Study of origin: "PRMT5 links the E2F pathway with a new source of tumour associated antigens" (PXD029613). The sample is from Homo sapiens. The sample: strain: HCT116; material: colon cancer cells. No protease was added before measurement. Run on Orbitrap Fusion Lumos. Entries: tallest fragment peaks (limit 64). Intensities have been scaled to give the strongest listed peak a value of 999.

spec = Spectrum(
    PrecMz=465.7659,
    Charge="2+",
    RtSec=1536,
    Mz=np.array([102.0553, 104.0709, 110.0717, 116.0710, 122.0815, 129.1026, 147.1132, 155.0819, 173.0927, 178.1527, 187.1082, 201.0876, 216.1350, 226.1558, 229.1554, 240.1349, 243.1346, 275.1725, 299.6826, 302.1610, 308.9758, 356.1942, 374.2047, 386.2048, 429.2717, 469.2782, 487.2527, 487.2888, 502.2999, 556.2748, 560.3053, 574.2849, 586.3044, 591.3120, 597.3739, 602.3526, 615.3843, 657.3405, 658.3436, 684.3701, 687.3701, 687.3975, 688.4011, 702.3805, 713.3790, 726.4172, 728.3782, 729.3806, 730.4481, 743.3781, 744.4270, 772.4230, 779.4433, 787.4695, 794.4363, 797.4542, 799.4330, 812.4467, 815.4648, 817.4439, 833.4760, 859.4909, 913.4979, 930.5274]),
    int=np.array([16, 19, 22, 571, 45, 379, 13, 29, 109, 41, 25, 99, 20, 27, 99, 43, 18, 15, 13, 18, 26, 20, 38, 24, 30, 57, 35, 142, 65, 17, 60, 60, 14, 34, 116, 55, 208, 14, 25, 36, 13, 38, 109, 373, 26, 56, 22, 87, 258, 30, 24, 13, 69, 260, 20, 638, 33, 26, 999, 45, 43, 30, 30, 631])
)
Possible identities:
* AEKGTSKLP	confident, 99%
Molecular formula: C40H71N11O14
Share of listed intensity explained: 66%
Backbone bonds with an ion: 8 of 8
Taxon: Homo sapiens
Explained peaks: 815.4648 = b8, 797.4542 = b8-H2O, 930.5274 = p, 116.0710 = y1, 702.3805 = b7, 787.4695 = a8, 730.4481 = y7, 173.0927 = a2, 201.0876 = b2, 229.1554 = y2, 574.2849 = b6, 602.3526 = y6, 374.2047 = KGTS internal, 684.3701 = b7-H2O, 487.2527 = b5, 859.4909 = y8, 386.2048 = b4, 216.1350 = SK internal, 556.2748 = b6-H2O, 102.0553 = imm(E)